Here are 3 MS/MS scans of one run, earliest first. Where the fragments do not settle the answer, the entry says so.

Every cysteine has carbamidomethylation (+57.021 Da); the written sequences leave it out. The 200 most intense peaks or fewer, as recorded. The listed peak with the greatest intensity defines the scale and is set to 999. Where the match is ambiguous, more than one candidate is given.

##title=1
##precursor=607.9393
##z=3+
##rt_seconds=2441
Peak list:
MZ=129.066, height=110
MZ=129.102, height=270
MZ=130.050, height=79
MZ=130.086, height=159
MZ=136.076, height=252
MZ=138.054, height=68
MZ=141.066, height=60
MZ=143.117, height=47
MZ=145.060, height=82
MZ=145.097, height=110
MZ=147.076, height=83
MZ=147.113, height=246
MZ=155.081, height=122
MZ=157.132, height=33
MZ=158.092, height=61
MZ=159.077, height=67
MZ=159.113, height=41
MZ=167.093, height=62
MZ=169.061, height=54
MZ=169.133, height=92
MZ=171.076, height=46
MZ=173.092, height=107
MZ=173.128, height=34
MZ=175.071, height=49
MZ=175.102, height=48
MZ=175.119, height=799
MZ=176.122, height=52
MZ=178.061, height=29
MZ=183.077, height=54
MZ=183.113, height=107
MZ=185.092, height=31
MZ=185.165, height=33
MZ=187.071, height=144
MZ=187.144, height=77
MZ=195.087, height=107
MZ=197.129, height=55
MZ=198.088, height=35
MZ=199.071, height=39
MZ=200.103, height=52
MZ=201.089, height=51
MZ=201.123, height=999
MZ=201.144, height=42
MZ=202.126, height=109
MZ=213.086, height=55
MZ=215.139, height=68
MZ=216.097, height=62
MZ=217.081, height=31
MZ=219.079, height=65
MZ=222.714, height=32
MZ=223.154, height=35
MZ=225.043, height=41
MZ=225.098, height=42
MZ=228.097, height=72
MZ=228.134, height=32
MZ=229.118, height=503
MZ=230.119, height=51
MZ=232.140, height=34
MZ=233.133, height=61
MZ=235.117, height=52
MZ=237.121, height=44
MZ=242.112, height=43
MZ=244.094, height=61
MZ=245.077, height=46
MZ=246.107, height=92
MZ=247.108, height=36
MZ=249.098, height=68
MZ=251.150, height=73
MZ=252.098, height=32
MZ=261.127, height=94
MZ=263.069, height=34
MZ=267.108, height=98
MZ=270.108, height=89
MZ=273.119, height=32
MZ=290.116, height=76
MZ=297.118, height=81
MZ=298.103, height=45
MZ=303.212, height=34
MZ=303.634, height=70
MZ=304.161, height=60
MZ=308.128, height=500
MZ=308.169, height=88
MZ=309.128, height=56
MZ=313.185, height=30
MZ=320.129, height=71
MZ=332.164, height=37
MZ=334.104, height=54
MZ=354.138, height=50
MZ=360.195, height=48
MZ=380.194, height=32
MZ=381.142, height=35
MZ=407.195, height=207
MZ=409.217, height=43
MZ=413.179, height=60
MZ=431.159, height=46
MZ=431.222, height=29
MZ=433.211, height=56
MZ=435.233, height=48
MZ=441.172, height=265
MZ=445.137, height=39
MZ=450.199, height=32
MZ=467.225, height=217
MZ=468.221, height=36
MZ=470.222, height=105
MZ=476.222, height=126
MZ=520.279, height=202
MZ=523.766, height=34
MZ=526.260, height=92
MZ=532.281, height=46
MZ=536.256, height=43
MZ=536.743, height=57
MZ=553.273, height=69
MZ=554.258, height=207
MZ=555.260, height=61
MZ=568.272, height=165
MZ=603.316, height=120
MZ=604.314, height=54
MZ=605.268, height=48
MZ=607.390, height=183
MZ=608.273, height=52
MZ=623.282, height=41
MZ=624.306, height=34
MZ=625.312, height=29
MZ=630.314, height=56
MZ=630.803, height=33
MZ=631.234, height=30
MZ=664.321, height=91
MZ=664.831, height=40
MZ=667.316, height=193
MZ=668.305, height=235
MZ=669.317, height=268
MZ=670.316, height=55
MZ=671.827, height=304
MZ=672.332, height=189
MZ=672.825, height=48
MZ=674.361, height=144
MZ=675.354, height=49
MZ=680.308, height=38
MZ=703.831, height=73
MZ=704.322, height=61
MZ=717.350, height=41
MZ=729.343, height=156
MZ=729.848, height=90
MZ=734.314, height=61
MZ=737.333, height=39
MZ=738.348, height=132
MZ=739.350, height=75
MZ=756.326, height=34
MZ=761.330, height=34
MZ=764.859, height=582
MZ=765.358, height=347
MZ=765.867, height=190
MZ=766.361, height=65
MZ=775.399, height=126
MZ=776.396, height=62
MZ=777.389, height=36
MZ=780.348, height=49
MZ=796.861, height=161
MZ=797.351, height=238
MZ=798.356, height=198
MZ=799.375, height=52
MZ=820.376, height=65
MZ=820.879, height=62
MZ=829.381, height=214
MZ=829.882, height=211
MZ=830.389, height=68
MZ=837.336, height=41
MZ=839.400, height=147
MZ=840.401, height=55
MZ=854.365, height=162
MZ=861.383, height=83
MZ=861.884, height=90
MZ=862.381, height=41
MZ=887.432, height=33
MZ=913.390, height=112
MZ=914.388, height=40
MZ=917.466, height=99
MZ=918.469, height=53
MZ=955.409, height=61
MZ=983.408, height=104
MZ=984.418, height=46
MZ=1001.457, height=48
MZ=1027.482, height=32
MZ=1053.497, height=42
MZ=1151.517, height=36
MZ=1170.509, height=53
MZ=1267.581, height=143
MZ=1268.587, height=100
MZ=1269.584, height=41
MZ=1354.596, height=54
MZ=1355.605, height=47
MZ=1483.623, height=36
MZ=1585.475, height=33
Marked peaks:
158.092,y1-NH3
175.119,y1
176.122,y1 iso1
201.123,a2
202.126,a2 iso1
229.118,b2
230.119,b2 iso1
273.119,y2-NH3
431.159,int. EWD
476.222,y3
605.268,y4
630.314,y9++
671.827,y10-CH4SO++
672.332,y10-CH4SO++ iso1
703.831,y10++
729.343,y11-CH4SO++
729.848,y11-CH4SO++ iso1
734.314,y5
761.330,y11++
764.859,y12-CH4SO++
765.358,y12-CH4SO++ iso1
796.861,y12++
829.381,y13-CH4SO++
829.882,y13-CH4SO++ iso1
830.389,y13-CH4SO++ iso2
861.383,y13++
861.884,y13++ iso1
862.381,y13++ iso2
1001.457,y7-NH3
Ranked matches:
* VEADM[Oxidation]IQQREEWDR as its M+1 isotope (about even)
* VEADM[Oxidation]IQ[Deamidated]QREEWDR (less likely)
* VEADM[Oxidation]IQQ[Deamidated]REEWDR (less likely)

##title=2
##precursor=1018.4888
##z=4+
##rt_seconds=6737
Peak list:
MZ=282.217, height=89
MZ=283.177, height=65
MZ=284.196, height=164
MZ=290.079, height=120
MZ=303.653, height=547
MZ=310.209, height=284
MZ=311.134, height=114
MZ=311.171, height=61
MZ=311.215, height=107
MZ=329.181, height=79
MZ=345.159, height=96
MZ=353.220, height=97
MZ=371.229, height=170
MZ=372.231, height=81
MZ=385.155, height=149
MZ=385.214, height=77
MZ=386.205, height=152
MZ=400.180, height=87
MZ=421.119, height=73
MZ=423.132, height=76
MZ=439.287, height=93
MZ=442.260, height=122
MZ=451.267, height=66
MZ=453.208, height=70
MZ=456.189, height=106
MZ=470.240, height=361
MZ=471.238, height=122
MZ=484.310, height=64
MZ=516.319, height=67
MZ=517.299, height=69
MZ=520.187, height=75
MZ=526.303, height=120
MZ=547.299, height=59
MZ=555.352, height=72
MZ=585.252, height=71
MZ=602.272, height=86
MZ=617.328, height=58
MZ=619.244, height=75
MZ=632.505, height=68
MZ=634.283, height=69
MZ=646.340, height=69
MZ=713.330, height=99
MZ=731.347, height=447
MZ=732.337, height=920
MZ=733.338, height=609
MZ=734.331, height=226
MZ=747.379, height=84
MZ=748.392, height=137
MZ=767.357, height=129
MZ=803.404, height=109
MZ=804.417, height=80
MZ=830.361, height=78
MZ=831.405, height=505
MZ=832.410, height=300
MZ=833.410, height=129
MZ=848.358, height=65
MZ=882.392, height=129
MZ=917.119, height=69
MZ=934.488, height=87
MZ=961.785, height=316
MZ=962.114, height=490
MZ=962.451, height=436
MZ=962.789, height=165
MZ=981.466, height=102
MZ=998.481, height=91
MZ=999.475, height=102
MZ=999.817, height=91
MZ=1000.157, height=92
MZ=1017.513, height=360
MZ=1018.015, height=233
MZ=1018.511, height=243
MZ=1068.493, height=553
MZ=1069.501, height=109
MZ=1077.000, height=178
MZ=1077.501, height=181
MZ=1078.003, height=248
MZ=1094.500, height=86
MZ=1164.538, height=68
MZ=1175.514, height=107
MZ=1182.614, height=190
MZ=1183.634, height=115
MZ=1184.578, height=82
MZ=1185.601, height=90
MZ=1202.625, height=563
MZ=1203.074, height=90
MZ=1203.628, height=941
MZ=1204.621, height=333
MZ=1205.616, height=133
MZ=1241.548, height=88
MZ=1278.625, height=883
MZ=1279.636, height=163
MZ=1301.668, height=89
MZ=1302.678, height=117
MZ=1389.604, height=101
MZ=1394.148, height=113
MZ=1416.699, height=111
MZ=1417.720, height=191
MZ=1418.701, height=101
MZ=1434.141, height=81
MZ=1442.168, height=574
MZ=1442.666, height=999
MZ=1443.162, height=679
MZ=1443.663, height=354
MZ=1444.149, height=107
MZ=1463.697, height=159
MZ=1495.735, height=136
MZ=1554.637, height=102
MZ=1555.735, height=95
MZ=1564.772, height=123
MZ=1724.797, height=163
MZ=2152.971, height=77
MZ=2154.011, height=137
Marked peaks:
284.196,int. GIL
329.181,int. LASG
345.159,int. CLA
371.229,int. SGIL
372.231,int. SGIL iso1
386.205,y3-NH3
421.119,int. MEC
516.319,y4
520.187,b4
547.299,y9-H2O++
748.392,y6
830.361,b8-H2O
848.358,b8
961.785,y26+++
962.114,y26+++ iso1
962.451,y26+++ iso2
962.789,y26+++ iso3
981.466,y8-NH3
998.481,y8
999.475,y27+++
999.817,y27+++ iso1
1000.157,y27+++ iso2
1068.493,y18-NH3++
1077.000,y18++
1077.501,y18++ iso1
1078.003,y18++ iso2
1182.614,y10
1442.168,y26++
1442.666,y26++ iso1
1443.162,y26++ iso2
1443.663,y26++ iso3
1495.735,b15
2152.971,y18
Ranked matches:
* VMECLASGILLPGGPGLHDPCERDPTDALSYMTIQQK as its M+1 isotope (about even)

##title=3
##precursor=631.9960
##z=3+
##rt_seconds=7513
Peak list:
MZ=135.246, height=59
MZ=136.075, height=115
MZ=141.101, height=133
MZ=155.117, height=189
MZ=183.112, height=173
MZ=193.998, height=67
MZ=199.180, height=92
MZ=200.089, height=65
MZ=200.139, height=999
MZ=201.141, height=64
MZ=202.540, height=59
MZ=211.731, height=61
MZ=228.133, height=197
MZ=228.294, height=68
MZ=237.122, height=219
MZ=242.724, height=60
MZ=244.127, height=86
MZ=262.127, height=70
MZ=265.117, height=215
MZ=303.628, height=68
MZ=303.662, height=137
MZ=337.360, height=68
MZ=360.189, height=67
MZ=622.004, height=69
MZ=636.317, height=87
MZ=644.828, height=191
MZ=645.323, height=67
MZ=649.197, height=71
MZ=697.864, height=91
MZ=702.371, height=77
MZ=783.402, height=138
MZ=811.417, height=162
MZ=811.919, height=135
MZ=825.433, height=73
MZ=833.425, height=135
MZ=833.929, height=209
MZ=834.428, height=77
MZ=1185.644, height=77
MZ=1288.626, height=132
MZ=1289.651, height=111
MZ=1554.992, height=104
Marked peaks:
136.075,Imm-Y
200.139,a2
201.141,a2 iso1
228.133,b2
636.317,y11-H2O++
783.402,b13++
833.929,y14++
834.428,y14++ iso1
1289.651,y11
Ranked matches:
* INYTINIM[Oxidation]ELKTN[Deamidated]GPR (less likely)
* INYTIN[Deamidated]IM[Oxidation]ELKTNGPR (less likely)

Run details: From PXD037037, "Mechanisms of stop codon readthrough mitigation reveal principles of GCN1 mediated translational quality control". The study covers Caenorhabditis elegans and Homo sapiens. Protein digestion was performed with trypsin. For these measurements the instrument was Q Exactive HF and fragmentation was done by HCD.